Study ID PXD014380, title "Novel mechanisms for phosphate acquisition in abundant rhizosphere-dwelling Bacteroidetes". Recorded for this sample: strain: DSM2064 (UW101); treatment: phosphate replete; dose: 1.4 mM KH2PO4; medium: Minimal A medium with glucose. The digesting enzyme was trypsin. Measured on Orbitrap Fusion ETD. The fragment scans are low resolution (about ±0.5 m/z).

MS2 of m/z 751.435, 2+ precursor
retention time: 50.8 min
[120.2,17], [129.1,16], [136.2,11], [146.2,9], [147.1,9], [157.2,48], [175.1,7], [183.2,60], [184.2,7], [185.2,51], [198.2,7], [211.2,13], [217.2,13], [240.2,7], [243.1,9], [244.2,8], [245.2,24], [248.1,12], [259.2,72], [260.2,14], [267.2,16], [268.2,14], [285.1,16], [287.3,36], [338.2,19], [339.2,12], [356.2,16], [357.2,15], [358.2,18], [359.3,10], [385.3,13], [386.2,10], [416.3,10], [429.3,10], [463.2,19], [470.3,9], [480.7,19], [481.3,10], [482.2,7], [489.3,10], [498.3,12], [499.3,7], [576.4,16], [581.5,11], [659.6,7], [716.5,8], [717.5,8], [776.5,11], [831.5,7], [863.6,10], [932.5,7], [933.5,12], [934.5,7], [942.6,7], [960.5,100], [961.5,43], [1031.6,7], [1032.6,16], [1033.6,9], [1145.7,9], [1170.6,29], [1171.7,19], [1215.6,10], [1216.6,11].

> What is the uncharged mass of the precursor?
Evaluating 2 × (m/z − 1.00728) gives 1500.855 Da.

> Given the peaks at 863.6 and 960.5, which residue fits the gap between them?
The spacing comes out at 96.9. That corresponds to proline (P), residue mass 97.1.

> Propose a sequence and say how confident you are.
AIFPIPSTVLTTNK - 99%

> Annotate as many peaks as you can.
y9 (960.5); b2 (185.2); a2 (157.2); y9 13C (961.5); y11 (1170.6); y9++ (480.7); y11 13C (1171.7); y4 (463.2); imm F (120.2); y5 (576.4); y1-H2O (129.1); y7 (776.5); b4 (429.3); y8 (863.6); y1 (147.1); y2-H2O (243.1); y9-H2O (942.6); y12++ (659.6)

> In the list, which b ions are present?
b2 and b4.

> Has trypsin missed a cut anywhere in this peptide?
Zero.

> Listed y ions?
y1, y4, y5, y7, y8, y9, y11 and y12.